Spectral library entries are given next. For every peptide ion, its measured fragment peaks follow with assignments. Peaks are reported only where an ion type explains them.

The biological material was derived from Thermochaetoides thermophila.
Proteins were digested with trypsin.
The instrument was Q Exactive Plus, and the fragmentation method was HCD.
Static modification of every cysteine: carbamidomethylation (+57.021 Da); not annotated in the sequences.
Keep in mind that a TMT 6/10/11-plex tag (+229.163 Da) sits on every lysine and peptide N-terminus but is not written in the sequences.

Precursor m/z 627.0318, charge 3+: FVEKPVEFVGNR
112.087 97 Imm-R-NH3
120.081 215 Imm-F
158.092 87 y1-NH3
175.119 504 y1
230.170 999 intact tag
272.135 87 y2-NH3
329.156 97 y3-NH3
346.181 82 y3
349.243 112 a1
377.238 292 b1
445.251 78 y4
476.306 160 b2
481.806 640 b4++
579.868 246 b6++
592.319 338 y5
605.349 372 b3
621.029 253 p-H2O+++
621.362 513 p-NH3+++
637.873 326 y9++
644.389 817 b7++
702.395 264 y10++
717.922 583 b8++
721.361 219 y6
751.929 409 y11++
767.457 283 b9++
795.967 257 b10++
820.430 83 y7
917.483 689 y8
Estimated confidence: 99%

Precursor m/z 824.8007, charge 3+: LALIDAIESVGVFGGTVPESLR
120.080 72 Imm-F
169.133 232 internal VP-CO
175.118 113 y1
197.128 63 internal VP
230.169 50 intact tag
280.165 125 internal TVP-H2O
298.175 67 internal TVP
375.233 77 y3
527.375 98 b3
584.301 83 y5-NH3
601.329 461 y5
640.458 138 b4
700.398 103 y6
755.485 402 b5
801.445 96 y7
826.522 999 b6
858.466 245 y8
897.477 51 y9-H2O
915.487 744 y9
939.606 382 b7
1044.542 54 y10-H2O
1062.555 721 y10
1068.646 220 b8
1137.669 264 b9-H2O
1155.686 176 b9
1161.624 121 y11
1218.645 454 y12
1236.739 64 b10-H2O
1311.767 119 b11
Estimated confidence: 99%

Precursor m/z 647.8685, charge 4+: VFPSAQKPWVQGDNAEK
120.080 114 Imm-F
230.170 531 intact tag
329.237 151 b1
376.274 493 y1
476.306 210 b2
487.306 76 y2-H2O
505.317 426 y2
576.354 180 y3
608.875 999 b7++
660.390 79 b4
690.397 138 y4
713.412 107 b5-H2O
731.432 74 b5
799.975 220 b10++
862.445 194 y6
864.004 139 b11++
950.030 75 b13++
990.501 95 y7
Estimated confidence: 90%

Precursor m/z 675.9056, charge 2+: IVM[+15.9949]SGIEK
230.170 166 intact tag
315.258 57 a1
343.253 91 b1
376.274 101 y1
414.327 67 a2
442.321 54 b2
505.315 28 y2
525.358 16 b3-CH4SO
589.359 10 b3
618.400 14 y3
643.906 999 p-CH4SO++
762.456 34 y5
782.493 13 b6-CH4SO
845.491 68 y6-CH4SO
909.489 24 y6
911.534 13 b7-CH4SO
944.560 82 y7-CH4SO
1008.556 18 y7
Estimated confidence: 99%

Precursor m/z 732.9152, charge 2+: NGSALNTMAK
230.170 700 intact tag
316.217 53 a1
344.212 244 b1
376.275 392 y1
401.234 87 b2
447.312 327 y2
460.271 54 a3
488.267 234 b3
531.308 86 a4
559.303 327 b4
578.352 198 y3
644.392 76 a5
672.388 283 b5
679.400 230 y4
723.909 378 p-H2O++
724.405 999 p-NH3++
776.417 46 y5-NH3
786.430 253 b6
793.443 389 y5
859.485 43 a7
869.469 35 b7-H2O
887.478 229 b7
906.527 277 y6
977.565 164 y7
990.526 48 a8
1000.507 35 b8-H2O
1018.518 244 b8
1064.600 119 y8
1089.556 233 b9
1121.618 266 y9
Estimated confidence: 99%